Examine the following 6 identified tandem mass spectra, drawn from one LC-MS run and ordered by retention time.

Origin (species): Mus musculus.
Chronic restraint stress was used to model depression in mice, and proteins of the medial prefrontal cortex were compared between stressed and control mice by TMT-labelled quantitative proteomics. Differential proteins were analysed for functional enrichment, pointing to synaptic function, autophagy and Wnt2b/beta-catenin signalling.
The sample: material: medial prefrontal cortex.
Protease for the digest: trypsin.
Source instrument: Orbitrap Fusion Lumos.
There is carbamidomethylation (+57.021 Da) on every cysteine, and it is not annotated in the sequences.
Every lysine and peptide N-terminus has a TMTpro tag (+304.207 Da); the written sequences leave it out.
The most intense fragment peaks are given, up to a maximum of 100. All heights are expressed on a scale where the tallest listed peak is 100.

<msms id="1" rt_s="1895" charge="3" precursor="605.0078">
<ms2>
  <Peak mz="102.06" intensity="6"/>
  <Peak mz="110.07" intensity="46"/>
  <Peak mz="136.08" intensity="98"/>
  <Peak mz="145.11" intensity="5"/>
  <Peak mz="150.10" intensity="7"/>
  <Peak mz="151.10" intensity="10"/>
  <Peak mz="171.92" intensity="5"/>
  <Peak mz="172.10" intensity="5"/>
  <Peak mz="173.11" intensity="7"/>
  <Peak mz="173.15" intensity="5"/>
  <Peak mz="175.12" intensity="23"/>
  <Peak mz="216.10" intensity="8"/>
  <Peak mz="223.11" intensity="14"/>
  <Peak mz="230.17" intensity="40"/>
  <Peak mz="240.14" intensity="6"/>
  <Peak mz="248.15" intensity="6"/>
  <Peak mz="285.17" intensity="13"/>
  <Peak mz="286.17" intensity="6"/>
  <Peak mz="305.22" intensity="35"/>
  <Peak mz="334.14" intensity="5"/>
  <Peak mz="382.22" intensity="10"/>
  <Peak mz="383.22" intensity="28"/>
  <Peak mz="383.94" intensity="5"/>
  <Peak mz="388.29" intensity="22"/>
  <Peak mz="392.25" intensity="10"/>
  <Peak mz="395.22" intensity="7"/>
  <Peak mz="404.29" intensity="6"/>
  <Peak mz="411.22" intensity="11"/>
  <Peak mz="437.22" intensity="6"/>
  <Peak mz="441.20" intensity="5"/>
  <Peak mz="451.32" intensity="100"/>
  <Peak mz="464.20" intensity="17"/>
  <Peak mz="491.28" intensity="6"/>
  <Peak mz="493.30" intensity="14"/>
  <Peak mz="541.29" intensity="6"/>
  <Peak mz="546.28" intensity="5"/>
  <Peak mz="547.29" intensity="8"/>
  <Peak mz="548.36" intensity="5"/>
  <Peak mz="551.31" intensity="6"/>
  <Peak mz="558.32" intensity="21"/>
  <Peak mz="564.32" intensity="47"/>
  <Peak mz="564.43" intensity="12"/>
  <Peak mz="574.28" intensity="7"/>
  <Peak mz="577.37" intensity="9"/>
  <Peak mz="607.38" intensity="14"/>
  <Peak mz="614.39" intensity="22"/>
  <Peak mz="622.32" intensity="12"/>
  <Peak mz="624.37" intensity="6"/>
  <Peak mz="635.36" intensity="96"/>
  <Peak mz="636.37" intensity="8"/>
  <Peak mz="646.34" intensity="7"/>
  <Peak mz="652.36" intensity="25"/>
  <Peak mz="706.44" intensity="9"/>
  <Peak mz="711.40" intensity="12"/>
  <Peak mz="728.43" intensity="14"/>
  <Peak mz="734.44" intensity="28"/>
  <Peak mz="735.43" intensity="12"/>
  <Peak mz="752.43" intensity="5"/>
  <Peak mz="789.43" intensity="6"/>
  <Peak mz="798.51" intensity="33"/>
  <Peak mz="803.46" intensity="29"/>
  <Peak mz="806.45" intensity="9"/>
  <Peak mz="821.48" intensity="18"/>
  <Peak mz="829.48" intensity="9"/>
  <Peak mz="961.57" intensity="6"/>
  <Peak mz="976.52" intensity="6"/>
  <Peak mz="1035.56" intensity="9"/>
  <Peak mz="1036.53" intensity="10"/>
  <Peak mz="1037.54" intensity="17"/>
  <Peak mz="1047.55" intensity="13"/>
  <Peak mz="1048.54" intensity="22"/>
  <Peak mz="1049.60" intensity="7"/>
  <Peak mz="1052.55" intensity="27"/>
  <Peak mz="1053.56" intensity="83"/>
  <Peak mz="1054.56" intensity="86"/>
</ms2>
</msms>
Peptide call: STAAVSYTNYK (confidence 99%)
Chemical formula: C69[13C]14H131N15[15N]4O25
Error: +5.6 ppm
Backbone bonds with an ion: 10 of 10
Ions assigned:
136.08 imm Y
305.22 intact tag
392.25 b1
451.32 y1
493.30 b2
564.32 b3
607.38 a4
614.39 y2
635.36 b4
652.36 y9-NH3²⁺
706.44 a5
711.40 y3-NH3
728.43 y3
734.44 b5
803.46 b6-H2O
821.48 b6
829.48 y4

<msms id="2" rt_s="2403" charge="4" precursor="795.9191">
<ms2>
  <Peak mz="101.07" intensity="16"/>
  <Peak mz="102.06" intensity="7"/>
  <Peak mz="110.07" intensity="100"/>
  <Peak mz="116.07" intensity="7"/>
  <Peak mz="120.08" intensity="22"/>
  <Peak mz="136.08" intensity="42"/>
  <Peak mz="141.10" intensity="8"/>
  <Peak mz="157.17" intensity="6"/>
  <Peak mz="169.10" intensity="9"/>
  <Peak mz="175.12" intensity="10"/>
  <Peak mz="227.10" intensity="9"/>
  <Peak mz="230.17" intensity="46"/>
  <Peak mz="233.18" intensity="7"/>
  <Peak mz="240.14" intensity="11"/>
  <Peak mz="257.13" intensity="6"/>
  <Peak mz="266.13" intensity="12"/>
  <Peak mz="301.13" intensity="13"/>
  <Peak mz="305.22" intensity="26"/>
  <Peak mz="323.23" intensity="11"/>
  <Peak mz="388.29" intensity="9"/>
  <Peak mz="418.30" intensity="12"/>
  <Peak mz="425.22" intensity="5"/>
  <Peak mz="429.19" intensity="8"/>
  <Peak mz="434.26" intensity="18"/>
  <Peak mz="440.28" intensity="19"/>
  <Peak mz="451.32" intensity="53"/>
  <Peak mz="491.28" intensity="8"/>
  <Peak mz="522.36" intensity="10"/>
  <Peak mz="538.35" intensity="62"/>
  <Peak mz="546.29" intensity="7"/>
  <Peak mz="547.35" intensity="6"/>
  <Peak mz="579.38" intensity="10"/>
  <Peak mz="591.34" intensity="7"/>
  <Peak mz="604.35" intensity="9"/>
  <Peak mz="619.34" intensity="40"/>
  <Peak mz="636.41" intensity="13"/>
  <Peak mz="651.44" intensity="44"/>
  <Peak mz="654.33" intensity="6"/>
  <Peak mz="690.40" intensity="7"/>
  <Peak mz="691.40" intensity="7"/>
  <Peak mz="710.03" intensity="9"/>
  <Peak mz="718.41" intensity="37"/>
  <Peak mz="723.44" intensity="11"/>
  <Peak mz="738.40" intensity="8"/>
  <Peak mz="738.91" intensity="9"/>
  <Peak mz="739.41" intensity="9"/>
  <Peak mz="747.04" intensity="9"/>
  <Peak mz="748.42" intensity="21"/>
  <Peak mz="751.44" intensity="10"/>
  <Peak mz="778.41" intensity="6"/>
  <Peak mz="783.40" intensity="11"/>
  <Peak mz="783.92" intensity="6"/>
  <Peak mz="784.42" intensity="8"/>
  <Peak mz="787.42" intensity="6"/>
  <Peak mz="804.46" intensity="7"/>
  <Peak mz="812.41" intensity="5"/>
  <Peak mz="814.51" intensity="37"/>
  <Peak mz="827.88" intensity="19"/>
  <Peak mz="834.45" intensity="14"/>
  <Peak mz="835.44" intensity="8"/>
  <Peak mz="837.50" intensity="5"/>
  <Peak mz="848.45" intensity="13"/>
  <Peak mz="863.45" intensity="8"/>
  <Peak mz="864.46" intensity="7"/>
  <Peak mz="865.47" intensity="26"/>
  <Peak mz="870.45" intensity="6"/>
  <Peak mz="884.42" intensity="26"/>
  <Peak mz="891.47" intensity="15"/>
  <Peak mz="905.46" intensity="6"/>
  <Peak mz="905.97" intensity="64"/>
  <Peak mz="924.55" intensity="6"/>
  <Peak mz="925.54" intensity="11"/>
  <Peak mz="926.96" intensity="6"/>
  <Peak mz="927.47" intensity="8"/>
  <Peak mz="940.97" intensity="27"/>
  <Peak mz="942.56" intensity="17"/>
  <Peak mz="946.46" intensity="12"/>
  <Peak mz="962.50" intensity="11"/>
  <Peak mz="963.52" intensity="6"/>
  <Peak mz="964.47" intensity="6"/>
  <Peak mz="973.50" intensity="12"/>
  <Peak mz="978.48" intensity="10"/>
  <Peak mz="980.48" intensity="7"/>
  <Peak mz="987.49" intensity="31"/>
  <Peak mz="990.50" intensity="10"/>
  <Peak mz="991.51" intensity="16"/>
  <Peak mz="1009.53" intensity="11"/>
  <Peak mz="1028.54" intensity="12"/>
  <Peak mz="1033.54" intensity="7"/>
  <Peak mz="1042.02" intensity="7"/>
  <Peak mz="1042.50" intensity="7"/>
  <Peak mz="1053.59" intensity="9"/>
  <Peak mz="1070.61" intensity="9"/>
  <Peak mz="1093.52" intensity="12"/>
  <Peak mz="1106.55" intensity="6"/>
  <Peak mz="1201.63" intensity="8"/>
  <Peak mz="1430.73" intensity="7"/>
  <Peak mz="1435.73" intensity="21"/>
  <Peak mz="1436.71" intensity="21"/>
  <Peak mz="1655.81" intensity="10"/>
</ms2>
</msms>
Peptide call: YAASDSEPERDELLVPAAAGPYATVQR (confidence 90%)
Chemical formula: C133[13C]7H219N35[15N]2O47
Error: +13.0 ppm
Backbone bonds with an ion: 11 of 26
Ions assigned:
101.07 imm Q
102.06 imm E
136.08 imm Y
175.12 y1
305.22 intact tag
440.28 a1
784.42 a5
812.41 b5
827.88 b12²⁺
834.45 y7
884.42 b13²⁺
891.47 y8
940.97 b14²⁺
962.50 y9
990.50 b15²⁺
1028.54 y19²⁺
1033.54 y10
1201.63 y12
1430.73 b25-H2O²⁺

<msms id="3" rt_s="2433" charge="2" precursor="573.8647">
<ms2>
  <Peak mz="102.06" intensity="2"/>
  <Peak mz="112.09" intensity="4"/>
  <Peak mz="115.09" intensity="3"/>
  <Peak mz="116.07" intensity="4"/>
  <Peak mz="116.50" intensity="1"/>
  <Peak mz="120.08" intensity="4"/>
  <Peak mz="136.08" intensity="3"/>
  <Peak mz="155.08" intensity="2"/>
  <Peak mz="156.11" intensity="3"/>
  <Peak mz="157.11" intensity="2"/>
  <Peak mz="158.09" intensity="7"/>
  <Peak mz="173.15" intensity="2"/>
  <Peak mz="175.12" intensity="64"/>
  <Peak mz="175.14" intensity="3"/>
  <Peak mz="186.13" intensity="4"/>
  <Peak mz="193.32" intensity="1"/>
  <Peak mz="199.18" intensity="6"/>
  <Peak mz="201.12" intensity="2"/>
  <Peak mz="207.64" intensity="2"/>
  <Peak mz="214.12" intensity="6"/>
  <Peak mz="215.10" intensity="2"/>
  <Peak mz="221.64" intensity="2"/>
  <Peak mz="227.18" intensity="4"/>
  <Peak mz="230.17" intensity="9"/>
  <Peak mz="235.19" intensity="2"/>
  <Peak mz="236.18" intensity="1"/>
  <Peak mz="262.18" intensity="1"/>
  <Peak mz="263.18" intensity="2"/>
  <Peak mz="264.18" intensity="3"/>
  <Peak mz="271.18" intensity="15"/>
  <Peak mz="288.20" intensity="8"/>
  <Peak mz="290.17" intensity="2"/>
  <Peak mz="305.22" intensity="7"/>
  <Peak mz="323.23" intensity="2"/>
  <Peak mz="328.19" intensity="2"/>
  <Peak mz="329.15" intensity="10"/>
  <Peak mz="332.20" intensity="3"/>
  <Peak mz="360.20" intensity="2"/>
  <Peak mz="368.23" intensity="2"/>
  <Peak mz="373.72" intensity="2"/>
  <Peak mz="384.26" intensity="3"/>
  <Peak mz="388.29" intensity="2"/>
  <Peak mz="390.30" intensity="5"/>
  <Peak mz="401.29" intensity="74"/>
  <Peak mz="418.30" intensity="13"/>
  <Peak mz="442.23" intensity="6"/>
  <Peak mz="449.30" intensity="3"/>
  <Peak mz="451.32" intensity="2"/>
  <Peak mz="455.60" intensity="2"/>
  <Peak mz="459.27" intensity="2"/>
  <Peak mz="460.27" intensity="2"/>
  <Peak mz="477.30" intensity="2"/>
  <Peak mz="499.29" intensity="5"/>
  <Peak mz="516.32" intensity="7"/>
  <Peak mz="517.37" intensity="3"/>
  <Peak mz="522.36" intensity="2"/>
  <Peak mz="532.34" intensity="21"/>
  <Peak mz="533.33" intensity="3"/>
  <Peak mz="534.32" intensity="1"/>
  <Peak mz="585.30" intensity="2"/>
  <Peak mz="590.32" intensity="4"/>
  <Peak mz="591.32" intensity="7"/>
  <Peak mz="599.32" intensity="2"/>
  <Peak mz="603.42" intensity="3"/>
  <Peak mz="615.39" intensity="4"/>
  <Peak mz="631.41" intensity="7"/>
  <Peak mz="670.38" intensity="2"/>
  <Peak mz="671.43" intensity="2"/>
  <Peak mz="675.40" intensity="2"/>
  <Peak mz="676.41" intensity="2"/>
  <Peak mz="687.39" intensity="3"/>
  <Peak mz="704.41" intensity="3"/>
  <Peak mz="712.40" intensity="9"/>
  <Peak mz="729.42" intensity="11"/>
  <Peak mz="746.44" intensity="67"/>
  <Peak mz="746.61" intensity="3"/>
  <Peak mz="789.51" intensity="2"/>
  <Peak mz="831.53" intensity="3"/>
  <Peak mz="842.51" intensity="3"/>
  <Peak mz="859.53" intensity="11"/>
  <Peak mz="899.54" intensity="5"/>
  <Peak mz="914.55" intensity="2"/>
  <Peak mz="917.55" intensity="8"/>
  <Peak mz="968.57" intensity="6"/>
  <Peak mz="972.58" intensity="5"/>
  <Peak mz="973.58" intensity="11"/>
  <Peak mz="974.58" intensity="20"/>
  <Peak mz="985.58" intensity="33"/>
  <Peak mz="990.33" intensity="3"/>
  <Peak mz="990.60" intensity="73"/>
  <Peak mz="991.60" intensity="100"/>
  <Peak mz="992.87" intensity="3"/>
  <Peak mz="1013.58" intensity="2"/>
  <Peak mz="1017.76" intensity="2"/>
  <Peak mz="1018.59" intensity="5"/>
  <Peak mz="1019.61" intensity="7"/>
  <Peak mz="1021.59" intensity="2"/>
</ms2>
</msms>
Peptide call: LNVDIIR (confidence 99%)
Chemical formula: C45[13C]7H92N12[15N]2O14
Error: +4.8 ppm
Backbone bonds with an ion: 6 of 6
Ions assigned:
112.09 imm R-NH3
157.11 y1-H2O
158.09 y1-NH3
175.12 y1
186.13 NV-CO internal
199.18 II-CO internal
214.12 NV internal
215.10 VD internal
227.18 II internal
271.18 y2-NH3
288.20 y2
305.22 intact tag
328.19 VDI internal
329.15 NVD internal
384.26 y3-NH3
390.30 a1
401.29 y3
418.30 b1
442.23 NVDI internal
499.29 y4-NH3
516.32 y4
532.34 b2
603.42 a3
615.39 y5
631.41 b3
712.40 y6-NH3
729.42 y6
746.44 b4
831.53 a5
859.53 b5

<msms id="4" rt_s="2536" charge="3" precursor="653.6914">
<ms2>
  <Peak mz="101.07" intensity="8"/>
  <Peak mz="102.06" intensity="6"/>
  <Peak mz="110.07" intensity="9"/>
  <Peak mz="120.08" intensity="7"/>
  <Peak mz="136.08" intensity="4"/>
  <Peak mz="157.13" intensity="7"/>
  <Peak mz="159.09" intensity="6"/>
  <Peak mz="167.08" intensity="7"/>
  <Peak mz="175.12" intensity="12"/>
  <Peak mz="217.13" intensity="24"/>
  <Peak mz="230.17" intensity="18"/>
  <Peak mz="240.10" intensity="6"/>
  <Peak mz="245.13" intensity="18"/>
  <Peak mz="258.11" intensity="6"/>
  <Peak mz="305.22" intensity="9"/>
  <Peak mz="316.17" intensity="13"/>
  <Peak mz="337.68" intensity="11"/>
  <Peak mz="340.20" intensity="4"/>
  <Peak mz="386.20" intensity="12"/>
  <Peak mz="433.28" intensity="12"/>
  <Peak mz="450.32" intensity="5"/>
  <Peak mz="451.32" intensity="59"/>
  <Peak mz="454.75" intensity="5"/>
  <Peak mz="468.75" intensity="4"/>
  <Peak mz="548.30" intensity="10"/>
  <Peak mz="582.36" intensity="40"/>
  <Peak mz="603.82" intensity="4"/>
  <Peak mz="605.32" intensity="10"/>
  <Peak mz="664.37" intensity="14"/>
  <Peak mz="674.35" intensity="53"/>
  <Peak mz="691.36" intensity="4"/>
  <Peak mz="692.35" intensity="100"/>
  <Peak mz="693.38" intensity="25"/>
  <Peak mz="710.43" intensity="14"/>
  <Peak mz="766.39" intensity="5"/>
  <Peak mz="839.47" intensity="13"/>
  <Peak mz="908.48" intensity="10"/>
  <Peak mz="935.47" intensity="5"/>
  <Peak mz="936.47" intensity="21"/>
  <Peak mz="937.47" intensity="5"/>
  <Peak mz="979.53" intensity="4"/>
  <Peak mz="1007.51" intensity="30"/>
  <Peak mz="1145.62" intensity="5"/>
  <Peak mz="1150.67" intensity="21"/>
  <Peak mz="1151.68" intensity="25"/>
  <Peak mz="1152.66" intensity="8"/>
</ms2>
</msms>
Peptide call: QDGSPFAIEQMK (confidence 99%)
Chemical formula: C74[13C]14H141N17[15N]4O26S
Error: +4.9 ppm
Backbone bonds with an ion: 10 of 11
Ions assigned:
101.07 imm Q
102.06 imm E
120.08 imm F
217.13 PF-CO internal
240.10 EQ-H2O internal
245.13 PF internal
258.11 EQ internal
305.22 intact tag
316.17 PFA internal
433.28 b1
451.32 y1
548.30 b2
582.36 y2
605.32 b3
674.35 b4-H2O
692.35 b4
710.43 y3
839.47 y4
908.48 a6
936.47 b6
979.53 a7
1007.51 b7
1152.66 y7-H2O

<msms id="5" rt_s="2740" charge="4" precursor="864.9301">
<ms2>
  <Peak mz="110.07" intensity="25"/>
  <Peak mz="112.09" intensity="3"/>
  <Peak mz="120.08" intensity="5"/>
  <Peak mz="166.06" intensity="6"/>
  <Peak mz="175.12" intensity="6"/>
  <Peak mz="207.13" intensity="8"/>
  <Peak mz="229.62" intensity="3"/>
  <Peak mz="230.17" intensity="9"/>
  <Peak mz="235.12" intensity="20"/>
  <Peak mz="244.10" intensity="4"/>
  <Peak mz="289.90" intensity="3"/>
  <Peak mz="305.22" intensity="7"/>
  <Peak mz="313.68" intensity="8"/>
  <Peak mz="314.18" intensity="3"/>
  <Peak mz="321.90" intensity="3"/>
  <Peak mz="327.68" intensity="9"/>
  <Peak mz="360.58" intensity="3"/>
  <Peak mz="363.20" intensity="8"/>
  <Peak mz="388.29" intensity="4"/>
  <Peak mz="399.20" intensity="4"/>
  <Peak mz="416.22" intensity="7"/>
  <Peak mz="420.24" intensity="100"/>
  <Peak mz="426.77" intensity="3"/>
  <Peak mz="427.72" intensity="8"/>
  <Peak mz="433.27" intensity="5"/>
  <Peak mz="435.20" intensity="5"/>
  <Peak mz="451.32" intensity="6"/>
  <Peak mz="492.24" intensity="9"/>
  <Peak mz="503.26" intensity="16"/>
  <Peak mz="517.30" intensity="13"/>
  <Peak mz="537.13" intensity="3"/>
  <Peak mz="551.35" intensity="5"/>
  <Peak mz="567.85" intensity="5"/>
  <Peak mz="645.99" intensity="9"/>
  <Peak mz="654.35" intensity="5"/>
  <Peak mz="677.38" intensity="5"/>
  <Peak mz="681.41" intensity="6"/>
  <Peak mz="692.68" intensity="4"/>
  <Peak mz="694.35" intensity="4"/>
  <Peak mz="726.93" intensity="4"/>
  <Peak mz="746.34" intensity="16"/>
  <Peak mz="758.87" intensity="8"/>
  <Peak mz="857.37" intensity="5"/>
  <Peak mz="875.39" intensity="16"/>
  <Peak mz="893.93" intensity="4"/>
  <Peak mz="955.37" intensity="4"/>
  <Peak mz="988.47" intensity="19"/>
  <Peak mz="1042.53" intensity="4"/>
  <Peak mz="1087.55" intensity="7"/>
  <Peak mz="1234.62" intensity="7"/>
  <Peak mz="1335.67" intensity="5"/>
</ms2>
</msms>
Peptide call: DPHAEEFEDKEWTFVIENESPSGR (confidence 99%)
Chemical formula: C141[13C]14H228N34[15N]4O51
Error: +4.2 ppm
Backbone bonds with an ion: 16 of 23
Ions assigned:
110.07 imm H
112.09 imm R-NH3
120.08 imm F
175.12 y1
207.13 PH-CO internal
235.12 PH internal
244.10 EN internal
305.22 intact tag
327.68 b3²⁺
363.20 b4²⁺
399.20 y4-NH3
416.22 y4
420.24 b1
427.72 b5²⁺
435.20 WTF internal
492.24 b6²⁺
503.26 y5
517.30 b2
645.99 b11³⁺
654.35 b3
677.38 EDK internal
746.34 y7
857.37 y8-H2O
875.39 y8
988.47 y9
1087.55 y10
1234.62 y11
1335.67 y12

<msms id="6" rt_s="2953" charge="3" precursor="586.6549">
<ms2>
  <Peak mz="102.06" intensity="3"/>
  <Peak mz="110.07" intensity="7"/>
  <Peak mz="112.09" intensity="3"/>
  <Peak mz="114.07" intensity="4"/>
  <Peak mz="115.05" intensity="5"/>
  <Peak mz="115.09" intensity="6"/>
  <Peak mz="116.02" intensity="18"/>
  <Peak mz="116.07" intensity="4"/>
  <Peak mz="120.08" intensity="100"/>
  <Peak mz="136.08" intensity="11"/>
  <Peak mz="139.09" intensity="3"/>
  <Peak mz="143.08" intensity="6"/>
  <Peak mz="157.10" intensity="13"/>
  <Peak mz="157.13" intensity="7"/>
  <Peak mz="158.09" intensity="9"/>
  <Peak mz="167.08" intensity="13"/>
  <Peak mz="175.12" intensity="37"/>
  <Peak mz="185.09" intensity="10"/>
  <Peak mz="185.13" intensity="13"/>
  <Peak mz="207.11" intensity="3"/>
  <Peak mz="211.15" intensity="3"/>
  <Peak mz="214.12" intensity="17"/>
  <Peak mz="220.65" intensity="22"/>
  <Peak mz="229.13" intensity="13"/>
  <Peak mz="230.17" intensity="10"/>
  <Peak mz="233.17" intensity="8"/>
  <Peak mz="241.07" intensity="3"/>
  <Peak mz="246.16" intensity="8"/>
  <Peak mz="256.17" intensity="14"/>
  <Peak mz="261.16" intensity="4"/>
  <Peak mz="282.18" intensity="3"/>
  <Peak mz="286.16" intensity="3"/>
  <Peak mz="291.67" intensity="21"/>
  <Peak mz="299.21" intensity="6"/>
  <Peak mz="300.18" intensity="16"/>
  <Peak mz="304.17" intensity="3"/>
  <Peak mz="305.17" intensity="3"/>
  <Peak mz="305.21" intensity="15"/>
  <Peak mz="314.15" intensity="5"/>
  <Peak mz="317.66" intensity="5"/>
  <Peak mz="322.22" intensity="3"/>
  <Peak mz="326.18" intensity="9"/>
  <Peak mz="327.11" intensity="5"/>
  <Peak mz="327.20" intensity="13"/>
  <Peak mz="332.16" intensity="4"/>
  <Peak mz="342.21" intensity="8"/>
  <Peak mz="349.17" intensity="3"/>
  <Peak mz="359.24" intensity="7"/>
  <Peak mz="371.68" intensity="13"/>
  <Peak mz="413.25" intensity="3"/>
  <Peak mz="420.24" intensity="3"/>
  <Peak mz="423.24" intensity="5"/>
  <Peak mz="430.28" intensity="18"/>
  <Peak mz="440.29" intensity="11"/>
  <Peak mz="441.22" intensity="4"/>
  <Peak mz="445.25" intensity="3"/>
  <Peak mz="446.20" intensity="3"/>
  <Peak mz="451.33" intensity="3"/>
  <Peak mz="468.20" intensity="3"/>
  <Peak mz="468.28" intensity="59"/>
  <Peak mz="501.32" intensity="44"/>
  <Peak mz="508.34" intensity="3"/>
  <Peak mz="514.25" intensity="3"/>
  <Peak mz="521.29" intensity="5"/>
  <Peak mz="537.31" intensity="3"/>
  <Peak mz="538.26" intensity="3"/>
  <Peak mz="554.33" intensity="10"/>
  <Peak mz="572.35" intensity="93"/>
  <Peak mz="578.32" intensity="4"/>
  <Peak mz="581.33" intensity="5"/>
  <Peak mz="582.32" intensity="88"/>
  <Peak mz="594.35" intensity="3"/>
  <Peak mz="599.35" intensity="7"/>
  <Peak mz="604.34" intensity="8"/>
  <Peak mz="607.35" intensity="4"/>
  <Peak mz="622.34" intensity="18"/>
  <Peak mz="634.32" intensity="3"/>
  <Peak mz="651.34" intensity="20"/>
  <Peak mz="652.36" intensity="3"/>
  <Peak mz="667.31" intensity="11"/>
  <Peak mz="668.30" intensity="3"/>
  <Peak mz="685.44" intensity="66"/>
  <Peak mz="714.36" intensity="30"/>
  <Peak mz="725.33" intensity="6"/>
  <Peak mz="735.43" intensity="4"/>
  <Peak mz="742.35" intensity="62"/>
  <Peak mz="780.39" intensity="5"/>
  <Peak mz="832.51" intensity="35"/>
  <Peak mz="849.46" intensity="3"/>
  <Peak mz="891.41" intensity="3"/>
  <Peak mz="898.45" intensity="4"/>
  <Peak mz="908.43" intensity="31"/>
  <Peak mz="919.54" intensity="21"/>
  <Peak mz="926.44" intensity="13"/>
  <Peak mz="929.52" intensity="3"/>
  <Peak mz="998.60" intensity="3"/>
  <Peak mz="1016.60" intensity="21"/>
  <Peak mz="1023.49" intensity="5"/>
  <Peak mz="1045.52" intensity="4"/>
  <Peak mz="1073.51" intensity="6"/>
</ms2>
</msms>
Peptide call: YNCPSFLAAALAR (confidence 90%)
Chemical formula: C73[13C]7H125N19[15N]2O21S
Error: +9.9 ppm
Backbone bonds with an ion: 12 of 12
Ions assigned:
112.09 imm R-NH3
115.09 AA-CO internal
120.08 imm F
136.08 imm Y
143.08 AA internal
157.10 PS-CO internal
157.13 LA-CO internal
158.09 y1-NH3
167.08 PS-H2O internal
175.12 y1
185.09 PS internal
185.13 LA internal
214.12 AAA internal
229.13 y2-NH3
233.17 FL-CO internal
246.16 y2
256.17 LAA internal
261.16 FL internal
305.21 intact tag
314.15 PSF-H2O internal
327.20 LAAA internal
332.16 PSF internal
342.21 y3-NH3
359.24 y3
413.25 y4-NH3
430.28 y4
440.29 a1
445.25 PSFL internal
468.28 b1
501.32 y5
554.33 a2
572.35 y6
582.32 b2
685.44 y7
714.36 a3
725.33 b3-NH3
742.35 b3
832.51 y8
898.45 a5
908.43 b5-H2O
919.54 y9
926.44 b5
1016.60 y10
1045.52 a6
1073.51 b6
Likely also present: DTTINEIEDTFR (3+), giving y3 423.24, b2 521.29, y4 538.26, b3 622.34, y5 667.31, b4 735.43, y6 780.39